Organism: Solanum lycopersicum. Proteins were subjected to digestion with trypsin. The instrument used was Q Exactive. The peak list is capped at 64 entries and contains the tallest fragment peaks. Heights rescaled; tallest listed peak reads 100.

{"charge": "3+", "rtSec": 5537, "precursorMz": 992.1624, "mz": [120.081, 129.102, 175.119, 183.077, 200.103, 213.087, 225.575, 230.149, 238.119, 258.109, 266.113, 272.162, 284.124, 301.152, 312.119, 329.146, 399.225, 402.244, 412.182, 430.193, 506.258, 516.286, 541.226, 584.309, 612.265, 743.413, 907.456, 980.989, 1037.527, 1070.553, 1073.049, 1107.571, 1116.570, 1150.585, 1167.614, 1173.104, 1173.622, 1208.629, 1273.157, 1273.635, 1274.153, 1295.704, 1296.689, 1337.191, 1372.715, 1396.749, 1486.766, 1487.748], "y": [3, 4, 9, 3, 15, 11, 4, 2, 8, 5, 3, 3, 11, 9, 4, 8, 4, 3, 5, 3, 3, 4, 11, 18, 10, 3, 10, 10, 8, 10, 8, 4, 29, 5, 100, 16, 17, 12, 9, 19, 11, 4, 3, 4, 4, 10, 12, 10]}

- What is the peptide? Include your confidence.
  {"ETAQEALSALFSSQDTKPPTENLNLGGR": "99%"}

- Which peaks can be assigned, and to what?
  imm F (120.081) | y1 (175.119) | AQ internal (200.103) | b2-H2O (213.087) | TK internal (230.149) | QE internal (258.109) | ALS internal (272.162) | b3-H2O (284.124) | TAQ internal (301.152) | AQE internal (329.146) | y4 (402.244) | b4-H2O (412.182) | b4 (430.193) | y5 (516.286) | b5-H2O (541.226) | y11^2 (584.309) | b6-H2O (612.265) | y7 (743.413) | y17^2 (907.456) | y18^2 (980.989) | y19^2 (1037.527) | y10 (1070.553) | y20^2 (1073.049) | y21-H2O^2 (1107.571) | y21^2 (1116.570) | y11-NH3 (1150.585) | y11 (1167.614) | y22^2 (1173.104) | y23^2 (1208.629) | y24^2 (1273.157) | y12 (1295.704) | y25^2 (1337.191) | y26^2 (1372.715) | y13 (1396.749) | p^2 (1487.748)

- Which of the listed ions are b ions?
  b4.

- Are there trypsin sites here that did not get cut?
  Zero.